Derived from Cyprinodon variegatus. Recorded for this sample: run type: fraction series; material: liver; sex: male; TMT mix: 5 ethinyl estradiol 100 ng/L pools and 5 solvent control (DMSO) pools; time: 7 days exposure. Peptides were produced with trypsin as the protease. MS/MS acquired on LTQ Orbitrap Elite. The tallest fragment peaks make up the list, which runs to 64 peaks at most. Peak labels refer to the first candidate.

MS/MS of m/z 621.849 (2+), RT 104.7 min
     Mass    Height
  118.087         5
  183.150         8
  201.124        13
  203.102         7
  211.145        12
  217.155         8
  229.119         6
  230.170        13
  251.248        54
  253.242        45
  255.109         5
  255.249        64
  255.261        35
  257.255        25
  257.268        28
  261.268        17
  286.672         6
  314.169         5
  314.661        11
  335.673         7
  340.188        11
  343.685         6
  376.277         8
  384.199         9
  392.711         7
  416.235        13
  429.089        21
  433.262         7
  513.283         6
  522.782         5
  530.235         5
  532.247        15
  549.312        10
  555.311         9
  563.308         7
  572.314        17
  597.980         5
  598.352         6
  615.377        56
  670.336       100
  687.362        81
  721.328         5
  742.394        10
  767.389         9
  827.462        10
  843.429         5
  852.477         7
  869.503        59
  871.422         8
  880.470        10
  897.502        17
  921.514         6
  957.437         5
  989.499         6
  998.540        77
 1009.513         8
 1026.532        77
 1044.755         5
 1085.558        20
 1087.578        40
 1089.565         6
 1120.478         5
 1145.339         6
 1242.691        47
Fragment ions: 118.09 -> y1+ +V; 217.16 -> y2+ +V; 827.46 -> y7+; 416.24 -> b2+ +[+229.1629]-AD; 687.36 -> b4+ +RD; 392.71 -> b5++ +P; 897.50 -> b6+ +L; 1026.53 -> b7+ +E; 563.31 -> b8++ +V; 555.31 -> b3-NH3+; 670.34 -> b4-NH3+; 335.67 -> b4-NH3++; 767.39 -> b5-NH3+; 384.20 -> b5-NH3++; 880.47 -> b6-NH3+; 1009.51 -> b7-NH3+; 869.50 -> a6+; 1242.69 -> parent+; 340.19 -> internal PLE; 230.17 -> tag ion
ID: [+229.1629]-ADRDPLEVV (99%)
Modified residues: a TMT 6/10/11-plex tag on the N-terminus
Calculated mass: 1241.6819 Da
Matched intensity: 41%
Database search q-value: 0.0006
From protein: NIF3-like protein 1 (A0A3Q2CFW1)
Residues: 406-414
Protein's organism: Cyprinodon variegatus
Precursor neutral mass: 1241.683 Da